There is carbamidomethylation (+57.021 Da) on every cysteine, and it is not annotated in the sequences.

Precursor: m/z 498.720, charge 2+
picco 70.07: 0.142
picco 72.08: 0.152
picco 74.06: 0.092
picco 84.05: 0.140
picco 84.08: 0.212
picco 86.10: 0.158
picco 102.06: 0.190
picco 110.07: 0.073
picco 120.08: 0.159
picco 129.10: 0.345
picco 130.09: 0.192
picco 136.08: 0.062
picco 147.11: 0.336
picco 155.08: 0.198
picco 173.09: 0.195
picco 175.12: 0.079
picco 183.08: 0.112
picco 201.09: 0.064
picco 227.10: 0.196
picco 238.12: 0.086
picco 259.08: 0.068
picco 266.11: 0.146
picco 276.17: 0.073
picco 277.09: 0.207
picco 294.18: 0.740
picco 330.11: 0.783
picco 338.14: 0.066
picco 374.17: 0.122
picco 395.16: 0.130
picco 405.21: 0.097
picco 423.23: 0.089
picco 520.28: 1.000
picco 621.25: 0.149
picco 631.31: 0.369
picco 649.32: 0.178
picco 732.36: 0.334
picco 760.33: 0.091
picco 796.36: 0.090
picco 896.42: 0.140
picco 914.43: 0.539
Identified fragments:
y1	147.11
y2	294.18
y3	423.23
y4	520.28
y5	649.32
y6	796.36
b2	201.09
y1-H2O	129.10
y1-NH3	130.09
y2-H2O	276.17
y3-H2O	405.21
y5-H2O	631.31
y6-CH4SO	732.36
b2-H2O	183.08
b3-H2O	330.11
a1	102.06
a2	173.09
int(EP)	227.10
int(M[+15.9949]E-H2O)	259.08
int(M[+15.9949]E)	277.09
int(PEF)	374.17
Imm-P	70.07
Imm-E-H2O	84.05
Imm-K-NH3	84.08
Imm-F	120.08
Putative peptide: EAM[+15.9949]EPEFK (99%)
Matched intensity: 75% | Cleavages seen: 6 of 7 | Observed mass: 995.425 Da

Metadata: Material from Enterobacter cloacae was analysed. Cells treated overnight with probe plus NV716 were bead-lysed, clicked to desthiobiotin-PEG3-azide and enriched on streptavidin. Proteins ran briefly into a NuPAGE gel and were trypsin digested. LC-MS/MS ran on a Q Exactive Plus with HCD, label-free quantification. The sample: strain: ATCC 23355; material: cell lysate; extract: streptavidin enrichment of click-labelled proteins. Digested with trypsin. Measurements were performed with Q Exactive Plus as the instrument. Peaks come from MaxQuant's processed lists, in which most multiply charged fragments are given as 1+.